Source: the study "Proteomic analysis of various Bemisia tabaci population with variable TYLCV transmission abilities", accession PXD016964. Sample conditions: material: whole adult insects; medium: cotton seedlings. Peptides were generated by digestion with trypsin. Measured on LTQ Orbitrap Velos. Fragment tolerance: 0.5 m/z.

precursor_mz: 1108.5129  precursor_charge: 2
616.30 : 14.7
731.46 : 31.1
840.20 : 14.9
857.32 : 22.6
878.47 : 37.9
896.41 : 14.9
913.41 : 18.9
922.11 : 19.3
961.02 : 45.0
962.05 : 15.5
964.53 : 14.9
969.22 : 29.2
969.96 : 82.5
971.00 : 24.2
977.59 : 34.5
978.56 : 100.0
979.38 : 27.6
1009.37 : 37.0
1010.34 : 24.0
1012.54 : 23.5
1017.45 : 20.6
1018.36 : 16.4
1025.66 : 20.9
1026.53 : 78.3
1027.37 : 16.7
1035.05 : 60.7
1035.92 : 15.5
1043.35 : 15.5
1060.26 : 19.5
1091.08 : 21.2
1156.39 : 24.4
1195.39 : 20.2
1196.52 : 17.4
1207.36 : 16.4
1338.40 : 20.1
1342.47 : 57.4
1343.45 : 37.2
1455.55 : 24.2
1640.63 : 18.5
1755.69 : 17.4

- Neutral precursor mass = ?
  The m/z less the proton mass (1.00728), all multiplied by 2, is 2215.011 Da.

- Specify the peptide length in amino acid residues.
  19 amino acid residues.

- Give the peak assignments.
  616.30  y5
857.32  b8-NH3
977.59  y17(2+)
978.56  b17(2+)
1009.37  y8
1010.34  y8+i
1035.05  b18(2+)
1043.35  b10-NH3 or y18(2+)
1060.26  b10
1156.39  y9
1207.36  b11
1338.40  b12
1342.47  y11
1343.45  y11+i
1455.55  y12
1640.63  y14

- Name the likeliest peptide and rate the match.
  MMAQNGQLGEFMFDKNLLE, 99%

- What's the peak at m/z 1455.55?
  mz=1455.55; ion=y12; description=the last 12 residues (LGEFMFDKNLLE), charge 1+